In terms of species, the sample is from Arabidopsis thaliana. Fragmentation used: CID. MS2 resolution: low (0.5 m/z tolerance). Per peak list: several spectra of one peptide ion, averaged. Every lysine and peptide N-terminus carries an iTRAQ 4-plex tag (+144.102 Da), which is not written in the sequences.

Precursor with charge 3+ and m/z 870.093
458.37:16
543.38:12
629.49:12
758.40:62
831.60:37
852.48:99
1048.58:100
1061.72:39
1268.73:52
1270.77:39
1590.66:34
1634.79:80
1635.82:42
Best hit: M(ox)GINPIMMSAGELESGNAGEPAK, 0.30; alternatively MGINPIMM(ox)SAGELESGNAGEPAK, 0.15; alternatively MGINPIM(ox)MSAGELESGNAGEPAK, 0.15; alternatively another sequence or form, 0.40
Localization is not certain.
What each peak is for the leading candidate: 1048.58: b8, 852.48: b15-H2O(2+), 1634.79: b14, 758.40: a6, 1635.82: b14+i, 543.38: y10-H2O(2+)